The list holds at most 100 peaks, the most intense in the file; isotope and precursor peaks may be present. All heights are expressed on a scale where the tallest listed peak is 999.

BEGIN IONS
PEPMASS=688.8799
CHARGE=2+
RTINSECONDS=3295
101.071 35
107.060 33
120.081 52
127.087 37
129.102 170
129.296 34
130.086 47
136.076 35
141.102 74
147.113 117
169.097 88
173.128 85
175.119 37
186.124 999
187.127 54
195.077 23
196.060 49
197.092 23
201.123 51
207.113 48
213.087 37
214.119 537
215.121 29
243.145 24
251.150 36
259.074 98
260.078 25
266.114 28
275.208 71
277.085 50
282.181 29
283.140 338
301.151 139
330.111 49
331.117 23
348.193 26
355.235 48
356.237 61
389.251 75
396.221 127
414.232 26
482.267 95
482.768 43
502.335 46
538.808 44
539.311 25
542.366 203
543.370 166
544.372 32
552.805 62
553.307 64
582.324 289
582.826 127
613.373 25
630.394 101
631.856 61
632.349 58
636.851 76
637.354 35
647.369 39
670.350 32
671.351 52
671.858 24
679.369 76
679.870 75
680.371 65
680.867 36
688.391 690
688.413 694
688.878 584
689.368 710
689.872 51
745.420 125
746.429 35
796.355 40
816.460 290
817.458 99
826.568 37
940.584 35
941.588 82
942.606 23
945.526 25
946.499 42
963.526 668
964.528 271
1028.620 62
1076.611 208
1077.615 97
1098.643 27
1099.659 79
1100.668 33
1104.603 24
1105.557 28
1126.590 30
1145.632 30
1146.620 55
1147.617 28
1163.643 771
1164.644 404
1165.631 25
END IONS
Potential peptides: {"NVSIFADQLNKK": "99%"}
Chemical formula: C61H101N17O19; Precursor mass error: -0.5 ppm; Cleavages seen: 11 of 11; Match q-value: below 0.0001; Observed mass: 1375.745 Da
Peak labels:
* 101.071 = imm Q
* 120.081 = imm F
* 129.102 = y1-H2O+
* 130.086 = y1-NH3+
* 147.113 = y1+
* 173.128 = SI-CO internal
* 186.124 = a2+
* 187.127 = a2+ isotope
* 197.092 = b2-NH3+
* 201.123 = SI internal
* 214.119 = b2+
* 215.121 = b2+ isotope
* 243.145 = NK internal
* 275.208 = y2+
* 283.140 = b3-H2O+
* 301.151 = b3+
* 348.193 = SIF internal
* 389.251 = y3+
* 396.221 = b4-H2O+
* 414.232 = b4+
* 482.267 = y8++
* 482.768 = y8++ isotope
* 502.335 = y4+
* 538.808 = y9++
* 539.311 = y9++ isotope
* 582.324 = y10++
* 582.826 = y10++ isotope
* 613.373 = y5-NH3+
* 630.394 = y5+
* 631.856 = y11++
* 688.878 = prec++
* 745.420 = y6+
* 746.429 = y6+ isotope
* 816.460 = y7+
* 817.458 = y7+ isotope
* 946.499 = y8-NH3+
* 963.526 = y8+
* 964.528 = y8+ isotope
* 1076.611 = y9+
* 1077.615 = y9+ isotope
* 1145.632 = y10-H2O+
* 1146.620 = y10-NH3+
* 1147.617 = y10-NH3+ isotope
* 1163.643 = y10+
* 1164.644 = y10+ isotope

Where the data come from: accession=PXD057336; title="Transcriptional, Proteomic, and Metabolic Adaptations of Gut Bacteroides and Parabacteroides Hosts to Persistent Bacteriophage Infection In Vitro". Digestion of the proteins employed trypsin. Acquisition details: instrument Orbitrap Exploris 480, fragmentation HCD.